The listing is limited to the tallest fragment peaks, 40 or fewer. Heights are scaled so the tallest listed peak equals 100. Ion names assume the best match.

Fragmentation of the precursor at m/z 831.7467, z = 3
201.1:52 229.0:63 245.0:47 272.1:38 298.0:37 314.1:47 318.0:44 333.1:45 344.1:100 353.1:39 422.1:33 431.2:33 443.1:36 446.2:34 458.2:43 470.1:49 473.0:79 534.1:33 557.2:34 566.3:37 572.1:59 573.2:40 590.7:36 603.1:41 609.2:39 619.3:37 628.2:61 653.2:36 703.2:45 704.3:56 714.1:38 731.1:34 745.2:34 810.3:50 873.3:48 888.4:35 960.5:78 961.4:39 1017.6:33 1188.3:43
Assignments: 201.1 a2, 229.0 b2, 333.1 y3, 344.1 b3, 446.2 y4, 473.0 b4, 572.1 b5, 653.2 b12^2+, 703.2 y6, 810.3 y15^2+, 873.3 y8, 960.5 y9
Proposed sequence: DLDEVVFGSEDVDLSAVEQLVSK
Estimated probability: 99%
Also possible: none
Molecular formula: C108H173N25O42
Theoretical neutral mass: 2492.2170 Da
Protein: Uncharacterized protein (Tery_5011, Q10V01)
Protein positions: 515-537
Organism: Trichodesmium erythraeum
Observed mass: 2492.218 Da
Residues the ladder does not order: D1-L2, V6-G8, S9-V12, D13-L14, A16-V17, E18-Q19, V21-K23

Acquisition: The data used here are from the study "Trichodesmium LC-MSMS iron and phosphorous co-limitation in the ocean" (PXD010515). Sample from Trichodesmium erythraeum IMS101. Sample details: strain: IMS101. Protease: trypsin. Mass spectrometer used: Orbitrap Fusion. Expect fragment mass errors of up to 0.5 m/z.